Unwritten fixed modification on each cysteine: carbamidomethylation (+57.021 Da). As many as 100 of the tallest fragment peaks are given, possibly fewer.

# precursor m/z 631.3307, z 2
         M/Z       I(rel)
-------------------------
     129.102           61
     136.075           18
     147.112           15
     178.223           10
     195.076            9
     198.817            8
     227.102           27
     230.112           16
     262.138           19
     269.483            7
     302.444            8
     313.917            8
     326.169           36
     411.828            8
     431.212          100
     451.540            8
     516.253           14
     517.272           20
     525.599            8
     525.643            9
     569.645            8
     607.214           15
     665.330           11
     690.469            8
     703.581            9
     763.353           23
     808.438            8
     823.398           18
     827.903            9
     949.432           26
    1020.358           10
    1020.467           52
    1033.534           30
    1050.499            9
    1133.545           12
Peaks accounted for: 763.353 -> y7, 949.432 -> y8, 1020.467 -> y9, 1133.545 -> y10
Top candidate: KLAWETSAAER
P(correct): 90%
Modified residues: none
Formula: C55H88N16O18
Calculated monoisotopic mass: 1260.6463 Da
Mass error: +0.5 ppm
Cleavages seen: 4 of 10
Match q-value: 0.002

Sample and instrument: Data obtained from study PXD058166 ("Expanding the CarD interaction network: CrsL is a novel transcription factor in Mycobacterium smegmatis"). The analysed material came from Mycolicibacterium smegmatis. Sample conditions: material: cells; genotype: ApeB-FLAG; treatment: anhydrotetracycline induction; dose: 10 ng/mL anhydrotetracycline; time: stationary phase (24 h); medium: Middlebrook 7H9 with 0.2% glycerol and 0.05% Tween 80; extract: anti-FLAG immunoprecipitation eluate. The protease used was trypsin. These are HCD spectra acquired on Orbitrap Fusion Lumos.